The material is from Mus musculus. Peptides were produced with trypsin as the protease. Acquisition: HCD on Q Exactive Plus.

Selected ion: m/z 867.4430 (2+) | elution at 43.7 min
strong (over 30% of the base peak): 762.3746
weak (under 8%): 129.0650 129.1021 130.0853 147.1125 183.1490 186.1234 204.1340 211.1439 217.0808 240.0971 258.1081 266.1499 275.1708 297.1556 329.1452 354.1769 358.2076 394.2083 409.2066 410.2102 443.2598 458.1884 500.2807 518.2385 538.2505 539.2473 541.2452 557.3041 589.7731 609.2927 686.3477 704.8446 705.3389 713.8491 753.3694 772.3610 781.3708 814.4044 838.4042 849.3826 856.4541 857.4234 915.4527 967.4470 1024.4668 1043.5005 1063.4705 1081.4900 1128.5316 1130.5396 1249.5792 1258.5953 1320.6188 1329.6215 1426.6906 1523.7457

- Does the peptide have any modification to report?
  No, none.

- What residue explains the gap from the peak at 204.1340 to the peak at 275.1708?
  Gap 71.0368: alanine (A), residue mass 71.0371.

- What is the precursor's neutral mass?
  Neutral mass: 1732.871 Da; formula: (m/z − 1.00728) × 2.

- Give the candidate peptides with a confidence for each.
  PLPPAQSQTQEGGPAAGK - very strong

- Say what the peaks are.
  y1 147.11, y2 204.13, y3 275.17, y5 443.26, y6 500.28, y7 557.30, y8 686.35, y9 814.40, y10 915.45, y11 1043.50, y12 1130.54, y13 1258.60, y15 1426.69, y15++ 713.85, y16 1523.75, y16++ 762.37, b2 211.14, y1-H2O 129.10, y1-NH3 130.09, y2-H2O 186.12, y15-H2O++ 704.84, y15-NH3++ 705.34, y16-H2O++ 753.37, a2 183.15, AG internal 129.07, QE-H2O internal 240.10, QE internal 258.11, PPA internal 266.15, PAQ internal 297.16, PPAQ internal 394.21

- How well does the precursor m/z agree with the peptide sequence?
  The error is -1.7 ppm, given a calculated m/z of 867.4445.

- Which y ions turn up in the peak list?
  y1, y2, y3, y5, y6, y7, y8, y9, y10, y11, y12, y13, y15 and y16.